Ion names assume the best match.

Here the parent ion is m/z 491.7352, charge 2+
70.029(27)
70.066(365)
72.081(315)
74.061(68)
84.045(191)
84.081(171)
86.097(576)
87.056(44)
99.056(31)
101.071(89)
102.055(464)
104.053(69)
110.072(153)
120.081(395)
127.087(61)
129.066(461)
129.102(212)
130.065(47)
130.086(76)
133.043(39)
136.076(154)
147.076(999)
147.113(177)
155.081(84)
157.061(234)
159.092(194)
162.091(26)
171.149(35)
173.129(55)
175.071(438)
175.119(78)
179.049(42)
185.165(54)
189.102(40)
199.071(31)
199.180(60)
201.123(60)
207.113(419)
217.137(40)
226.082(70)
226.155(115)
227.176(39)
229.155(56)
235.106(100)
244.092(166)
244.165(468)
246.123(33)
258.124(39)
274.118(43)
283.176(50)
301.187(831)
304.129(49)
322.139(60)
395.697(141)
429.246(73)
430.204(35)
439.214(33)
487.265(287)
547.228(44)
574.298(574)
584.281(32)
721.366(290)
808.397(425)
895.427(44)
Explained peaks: y1 +K 147.113 | y2 +P 244.165 | y3 +G 301.187 | y4 +W 487.265 | y5 +S 574.298 | y6 +F 721.366 | y7 +S 808.397 | y8 +S 895.427 | b2 +SS 175.071 | y1-H2O 129.102 | y1-NH3 130.086 | y2-H2O 226.155 | y3-H2O 283.176 | y7-H2O^2 395.697 | y8-H2O^2 439.214 | b2-H2O 157.061 | b3-H2O 244.092 | a2 147.076 | int. GP-CO 127.087 | int. GP 155.081 | int. SF-CO 207.113 | int. SF 235.106 | int. SW-CO 246.123 | int. SW 274.118 | int. SSF-H2O 304.129 | int. SSF 322.139 | P immonium 70.066 | K-NH3 immonium 84.081 | F immonium 120.081 | W immonium 159.092
Best candidate: SSSFSWGPK
P(correct): 99%
PTMs: none
Formula: C45H63N11O14
Calculated mass: 981.4556 Da
Bond coverage: 8 of 8
Protein match: CUB domain-containing protein (JEQ12_011725, A0A836CSK9)
Residues: 42-50
Taxon: Ovis aries
Precursor neutral mass: 981.456 Da
Stretches of unproven order: none

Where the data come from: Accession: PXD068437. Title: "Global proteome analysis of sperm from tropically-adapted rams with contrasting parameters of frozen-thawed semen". Species: Ovis aries. Washed sperm lysed in urea buffer, acetone-precipitated, reduced with DTT, alkylated with iodoacetamide, trypsin digested, C18 desalted; nano-UHPLC C18 with 170 min gradient, Q Exactive Plus, positive-mode DDA top-20 HCD, technical duplicates. Proteolytic enzyme: trypsin. The spectra were recorded on Q Exactive Plus.